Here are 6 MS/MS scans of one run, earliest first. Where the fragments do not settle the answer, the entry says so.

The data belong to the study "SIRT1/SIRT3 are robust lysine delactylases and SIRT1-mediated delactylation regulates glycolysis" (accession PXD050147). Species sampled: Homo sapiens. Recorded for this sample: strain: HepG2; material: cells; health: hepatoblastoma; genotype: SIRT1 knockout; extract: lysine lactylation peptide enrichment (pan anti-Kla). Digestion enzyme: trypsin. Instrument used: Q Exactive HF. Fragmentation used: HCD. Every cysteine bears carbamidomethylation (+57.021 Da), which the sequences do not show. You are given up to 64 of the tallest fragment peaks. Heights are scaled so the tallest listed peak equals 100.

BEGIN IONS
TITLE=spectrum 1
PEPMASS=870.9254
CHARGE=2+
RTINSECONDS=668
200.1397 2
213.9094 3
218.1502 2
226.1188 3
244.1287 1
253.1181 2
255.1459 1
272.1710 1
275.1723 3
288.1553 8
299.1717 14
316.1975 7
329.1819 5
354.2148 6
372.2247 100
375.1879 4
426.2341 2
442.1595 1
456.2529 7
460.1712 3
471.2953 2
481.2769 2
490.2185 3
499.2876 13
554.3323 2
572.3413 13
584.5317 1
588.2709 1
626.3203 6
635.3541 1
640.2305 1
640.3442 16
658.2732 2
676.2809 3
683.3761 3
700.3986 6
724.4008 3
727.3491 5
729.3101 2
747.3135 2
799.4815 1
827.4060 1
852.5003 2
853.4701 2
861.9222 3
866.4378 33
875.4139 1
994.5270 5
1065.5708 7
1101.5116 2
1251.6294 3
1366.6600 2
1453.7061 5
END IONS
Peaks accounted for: 866.44 y(8)+ | 640.34 y(6)+ | 288.16 b(2)+ | 456.25 y(4)+ | 1065.57 y(10)+ | 626.32 y(12)++ | 994.53 y(9)+ | 329.18 int. EAK | 1453.71 y(14)+ | 727.35 y(14)++ | 375.19 b(3)+ | 1251.63 y(12)+ | 861.92 p-H2O++ | 676.28 b(6)+ | 490.22 b(4)+ | 1101.51 b(10)+ | 1366.66 y(13)+ | 426.23 int. EAKP | 747.31 b(7)+ | 729.31 b(7)-H2O+ | 658.27 b(6)-H2O+ | 827.41 y(15)++ | 255.15 y(2)-NH3+ | 875.41 b(8)+ | 272.17 y(2)+
Best hit: SK[Lactyl]SDGEAKPEPSPSPR 75%

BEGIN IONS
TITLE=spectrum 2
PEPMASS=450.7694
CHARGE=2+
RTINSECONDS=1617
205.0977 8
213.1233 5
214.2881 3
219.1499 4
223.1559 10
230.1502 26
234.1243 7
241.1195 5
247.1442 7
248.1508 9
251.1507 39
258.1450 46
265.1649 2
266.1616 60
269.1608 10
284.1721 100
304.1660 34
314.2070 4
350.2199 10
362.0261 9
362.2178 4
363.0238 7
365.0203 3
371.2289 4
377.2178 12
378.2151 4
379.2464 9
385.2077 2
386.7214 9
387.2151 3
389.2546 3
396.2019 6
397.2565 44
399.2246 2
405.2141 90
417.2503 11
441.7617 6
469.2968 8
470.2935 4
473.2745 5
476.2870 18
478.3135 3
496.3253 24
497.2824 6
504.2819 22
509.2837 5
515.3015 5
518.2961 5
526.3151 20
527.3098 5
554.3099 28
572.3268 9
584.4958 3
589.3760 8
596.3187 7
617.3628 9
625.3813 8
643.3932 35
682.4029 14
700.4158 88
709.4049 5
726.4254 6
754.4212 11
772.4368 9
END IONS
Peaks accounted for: 284.17 y(2)+ | 405.21 b(3)+ | 700.42 y(6)+ | 266.16 y(2)-H2O+ | 258.15 b(2)+ | 397.26 y(3)+ | 251.15 int. LH | 643.39 y(5)+ | 304.17 int. GFV | 230.15 a(2)+ | 496.33 y(4)+ | 504.28 b(4)+ | 476.29 a(4)+ | 377.22 a(3)+ | 417.25 int. GFVL | 754.42 b(6)+ | 223.16 int. LH-CO | 350.22 int. VLH | 617.36 b(5)+ | 379.25 y(3)-H2O+ | 589.38 a(5)+ | 205.10 int. GF | 247.14 int. FV | 441.76 p-H2O++ | 726.43 a(6)+ | 241.12 b(2)-NH3+ | 219.15 int. FV-CO | 478.31 y(4)-H2O+
Best hit: K[Lactyl]GFVLHK 75%

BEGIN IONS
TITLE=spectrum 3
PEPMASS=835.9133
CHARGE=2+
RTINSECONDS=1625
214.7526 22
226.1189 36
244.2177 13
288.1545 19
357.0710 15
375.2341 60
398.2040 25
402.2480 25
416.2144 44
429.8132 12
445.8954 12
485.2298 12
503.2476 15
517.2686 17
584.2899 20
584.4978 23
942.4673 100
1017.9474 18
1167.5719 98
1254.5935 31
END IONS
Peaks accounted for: 942.47 y(8)+ | 1167.57 y(10)+ | 416.21 b(3)+ | 226.12 int. PQ | 1254.59 y(11)+ | 398.20 b(3)-H2O+ | 402.25 y(3)+ | 584.29 y(10)++ | 288.15 int. K[Lactyl]S | 517.27 y(4)+ | 503.25 b(4)+ | 485.23 b(4)-H2O+
Best hit: NTK[Lactyl]SPQPVNDDNIR selected as M+1 40%

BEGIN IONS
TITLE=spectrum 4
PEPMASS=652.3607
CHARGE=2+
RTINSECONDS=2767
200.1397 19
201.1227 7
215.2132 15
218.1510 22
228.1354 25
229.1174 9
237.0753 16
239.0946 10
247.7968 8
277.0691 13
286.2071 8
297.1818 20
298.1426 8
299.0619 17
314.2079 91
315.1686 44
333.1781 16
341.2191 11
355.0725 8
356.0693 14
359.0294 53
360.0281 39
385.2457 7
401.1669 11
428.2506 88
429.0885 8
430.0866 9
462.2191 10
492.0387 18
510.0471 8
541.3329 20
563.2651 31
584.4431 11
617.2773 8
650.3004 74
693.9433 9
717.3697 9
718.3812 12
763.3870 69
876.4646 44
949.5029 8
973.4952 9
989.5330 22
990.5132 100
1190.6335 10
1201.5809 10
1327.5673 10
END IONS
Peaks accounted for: 990.51 y(9)+ | 314.21 b(2)+ | 428.25 b(3)+ | 650.30 y(6)+ | 763.39 y(7)+ | 876.46 y(8)+ | 315.17 y(3)-H2O+ | 563.27 y(5)+ | 228.14 int. NI | 218.15 y(2)+ | 541.33 b(4)+ | 297.18 b(2)-NH3+ | 200.14 y(2)-H2O+ | 333.18 y(3)+ | 341.22 int. NII | 1190.63 y(10)+ | 462.22 y(4)+ | 973.50 y(9)-NH3+ | 286.21 a(2)+ | 201.12 y(2)-NH3+
Best hit: IK[Lactyl]NIISTEDAK 90%
Elemental formula: C56H98N14O21
Precursor error: +2.9 ppm

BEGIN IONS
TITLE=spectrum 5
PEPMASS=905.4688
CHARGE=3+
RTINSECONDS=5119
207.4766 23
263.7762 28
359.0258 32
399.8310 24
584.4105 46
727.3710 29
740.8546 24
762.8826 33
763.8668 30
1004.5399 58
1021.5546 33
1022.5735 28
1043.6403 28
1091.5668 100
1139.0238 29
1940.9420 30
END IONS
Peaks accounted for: 1091.57 y(9)+ | 1004.54 y(8)+ | 1021.55 b(9)+ | 762.88 b(14)++ | 727.37 b(13)++
Best hit: IDSK[Lactyl]LGHVVM[Oxidation]GNNAVSPYQQVIEK 35%

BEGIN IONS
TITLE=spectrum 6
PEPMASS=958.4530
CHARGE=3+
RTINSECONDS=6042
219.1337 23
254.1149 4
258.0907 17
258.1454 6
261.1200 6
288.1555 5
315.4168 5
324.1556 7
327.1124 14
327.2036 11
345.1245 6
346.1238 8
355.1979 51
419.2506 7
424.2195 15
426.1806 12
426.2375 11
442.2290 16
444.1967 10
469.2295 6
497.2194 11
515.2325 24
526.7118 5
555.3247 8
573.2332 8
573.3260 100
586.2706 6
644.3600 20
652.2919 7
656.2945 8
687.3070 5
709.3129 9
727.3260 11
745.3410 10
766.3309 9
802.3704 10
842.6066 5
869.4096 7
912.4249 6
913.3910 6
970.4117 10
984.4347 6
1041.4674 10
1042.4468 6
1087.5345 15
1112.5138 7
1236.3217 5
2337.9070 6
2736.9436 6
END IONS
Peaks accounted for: 573.33 y(5)+ | 355.20 int. PGK[Lactyl] | 219.13 y(2)+ | 644.36 y(6)+ | 442.23 int. PGK[Lactyl]S | 1087.53 y(10)+ | 327.11 int. PCS-H2O | 727.33 b(8)-H2O+ | 426.24 int. APGK[Lactyl] | 745.34 b(8)+ | 802.37 b(9)+ | 346.12 b(3)+ | 656.29 b(7)-H2O+ | 324.16 int. PPE | 419.25 y(3)+ | 345.12 int. PCS | 258.15 int. SGL
Best hit: TEDSGLAAGPPEAAGENFAPCSVAPGK[Lactyl]SL selected as M+1 40%